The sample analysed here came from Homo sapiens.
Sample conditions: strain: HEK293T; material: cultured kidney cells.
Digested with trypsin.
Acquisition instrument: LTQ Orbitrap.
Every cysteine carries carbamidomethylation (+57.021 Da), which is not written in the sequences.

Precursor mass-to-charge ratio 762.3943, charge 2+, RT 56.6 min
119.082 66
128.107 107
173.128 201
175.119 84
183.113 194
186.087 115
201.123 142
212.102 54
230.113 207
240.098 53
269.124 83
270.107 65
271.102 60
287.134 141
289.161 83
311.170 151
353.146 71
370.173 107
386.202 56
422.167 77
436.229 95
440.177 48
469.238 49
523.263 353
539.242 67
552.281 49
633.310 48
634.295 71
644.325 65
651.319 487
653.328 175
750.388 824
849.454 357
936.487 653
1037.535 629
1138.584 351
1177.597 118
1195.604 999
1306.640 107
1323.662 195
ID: VTQGTTSVVQSFNR (confident)
Mods: none
Intensity explained: 89%
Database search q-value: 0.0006
Observed mass: 1522.774 Da
Order taken from the database: V1-T2
Identified fragments:
  173.13 a2
  175.12 y1
  183.11 b2-H2O
  186.09 int(QG)
  201.12 b2
  212.10 int(TQ-H2O)
  230.11 int(TQ)
  269.12 int(TQG-H2O)
  287.13 int(TQG)
  289.16 y2
  311.17 b3-H2O
  386.20 b4
  436.23 y3
  469.24 b5-H2O
  523.26 y4
  633.31 y5-H2O
  634.30 y5-NH3
  651.32 y5
  653.33 y12-H2O++
  750.39 y6
  849.45 y7
  936.49 y8
  1037.54 y9
  1138.58 y10
  1177.60 y11-H2O
  1195.60 y11
  1306.64 y12-NH3
  1323.66 y12